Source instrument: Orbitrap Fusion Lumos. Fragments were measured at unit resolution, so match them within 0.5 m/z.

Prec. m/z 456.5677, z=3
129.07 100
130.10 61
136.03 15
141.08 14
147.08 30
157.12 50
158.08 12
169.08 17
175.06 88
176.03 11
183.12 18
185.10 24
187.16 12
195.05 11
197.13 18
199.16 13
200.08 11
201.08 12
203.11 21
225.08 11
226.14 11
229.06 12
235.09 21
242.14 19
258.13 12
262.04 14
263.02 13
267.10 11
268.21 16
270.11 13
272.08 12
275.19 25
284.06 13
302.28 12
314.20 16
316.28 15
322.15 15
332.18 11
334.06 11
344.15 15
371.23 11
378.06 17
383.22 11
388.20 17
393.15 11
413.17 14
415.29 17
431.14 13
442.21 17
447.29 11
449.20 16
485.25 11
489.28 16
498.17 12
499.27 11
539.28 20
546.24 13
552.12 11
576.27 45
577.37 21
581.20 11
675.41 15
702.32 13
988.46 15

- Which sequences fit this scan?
  MALDDM[Oxidation]VSTLKK - 95%

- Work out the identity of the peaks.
  129.07 y1-H2O+; 147.08 y1+; 175.06 a2+; 203.11 b2+; 258.13 y2-NH3+; 275.19 y2+; 371.23 y3-NH3+; 388.20 y3+; 413.17 b4-H2O+ or y11+++; 431.14 b4+; 489.28 y4+; 546.24 b5+; 576.27 y5+; 577.37 y5+ M+1; 675.41 y6+

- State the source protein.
  T-complex protein 1 subunit gamma (Cct3, Q6P502), residues 128 to 139.

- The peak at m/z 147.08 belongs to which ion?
  The identity of the m/z 147.08 peak is y1+: the last residue (K), charge 1+.

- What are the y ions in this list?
  y1, y2, y3, y4, y5 and y6.

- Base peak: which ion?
  Peak at m/z 129.07, assigned y1-H2O+: the last residue (K), charge 1+ after loss of water.